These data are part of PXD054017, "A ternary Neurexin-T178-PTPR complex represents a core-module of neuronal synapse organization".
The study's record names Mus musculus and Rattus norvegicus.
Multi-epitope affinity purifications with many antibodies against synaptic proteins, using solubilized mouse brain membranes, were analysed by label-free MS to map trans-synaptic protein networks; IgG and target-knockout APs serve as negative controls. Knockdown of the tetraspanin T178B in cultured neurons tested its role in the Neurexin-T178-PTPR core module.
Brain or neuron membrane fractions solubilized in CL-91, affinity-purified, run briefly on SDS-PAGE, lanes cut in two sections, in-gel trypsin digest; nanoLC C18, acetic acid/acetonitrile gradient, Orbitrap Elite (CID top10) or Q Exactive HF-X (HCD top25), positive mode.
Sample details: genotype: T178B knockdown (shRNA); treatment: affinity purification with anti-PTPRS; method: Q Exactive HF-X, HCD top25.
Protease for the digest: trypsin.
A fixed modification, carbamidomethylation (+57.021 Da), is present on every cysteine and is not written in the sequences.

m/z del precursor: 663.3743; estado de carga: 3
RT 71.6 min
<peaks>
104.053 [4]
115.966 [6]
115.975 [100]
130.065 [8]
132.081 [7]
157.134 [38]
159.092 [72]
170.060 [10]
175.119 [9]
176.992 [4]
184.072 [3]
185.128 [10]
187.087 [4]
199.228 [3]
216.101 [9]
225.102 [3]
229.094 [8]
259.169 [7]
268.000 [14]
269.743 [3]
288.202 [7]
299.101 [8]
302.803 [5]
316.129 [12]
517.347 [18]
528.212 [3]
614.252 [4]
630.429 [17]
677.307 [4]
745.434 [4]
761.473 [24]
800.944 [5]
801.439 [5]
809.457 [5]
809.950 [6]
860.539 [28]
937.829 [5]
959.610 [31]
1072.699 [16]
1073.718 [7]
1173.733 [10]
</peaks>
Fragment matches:
y1: 175.119
y2: 288.202
y4: 517.347
y5: 630.429
y6: 761.473
y7: 860.539
y8: 959.610
y9: 1072.699
y10: 1173.733
y14++: 809.457
b2: 185.128
y14-NH3++: 800.944
a2: 157.134
int(NN): 229.094
int(WE): 316.129
imm(M): 104.053
imm(W): 159.092
y14-NH3++ M+1: 801.439
Leading candidate: ALWENNSTIVVMLTKLR 99%
Modified residues: none; Calculated monoisotopic mass: 1987.0925 Da; Cleavages seen: 11 of 16; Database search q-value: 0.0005; Observed mass: 1987.101 Da; Order not fixed by the main ion series: A1-L2, E4-S7, T14-K15